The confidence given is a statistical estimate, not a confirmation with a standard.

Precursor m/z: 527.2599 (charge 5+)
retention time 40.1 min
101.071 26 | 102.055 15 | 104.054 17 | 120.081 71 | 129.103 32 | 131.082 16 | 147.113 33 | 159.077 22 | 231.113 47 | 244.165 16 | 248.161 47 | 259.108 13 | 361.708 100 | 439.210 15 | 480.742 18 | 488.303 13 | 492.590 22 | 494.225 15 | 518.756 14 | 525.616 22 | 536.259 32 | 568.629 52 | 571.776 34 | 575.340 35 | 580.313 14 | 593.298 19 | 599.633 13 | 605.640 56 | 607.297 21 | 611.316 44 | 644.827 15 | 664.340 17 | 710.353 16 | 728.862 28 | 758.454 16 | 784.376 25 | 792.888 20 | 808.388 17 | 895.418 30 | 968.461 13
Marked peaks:
imm Q	101.071
imm E	102.055
imm M	104.054
y1-H2O	129.103
y1	147.113
y2	244.165
b9++	536.259
b10++	571.776
y11++	580.313
b11++	607.297
y12++	644.827
y13++	710.353
y7	758.454
Assignment: KEEREAEAQAAMEANSEGSLTRPK
Confidence: 90%
Mods: none; Error: +2.8 ppm; Bond coverage: 8 of 23; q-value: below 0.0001; Precursor neutral mass: 2631.263 Da; Order not shown by the fragments: K1-Q9, A14-E17, G18-R22

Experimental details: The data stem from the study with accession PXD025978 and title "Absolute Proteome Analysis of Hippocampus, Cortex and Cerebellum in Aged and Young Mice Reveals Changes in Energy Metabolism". Sample: Mus musculus. The sample: strain: C57BL/10J; extract: SDS lysate, MED FASP LysC and trypsin digest. Cleaved with trypsin. Recorded with HCD fragmentation (instrument: Q Exactive HF).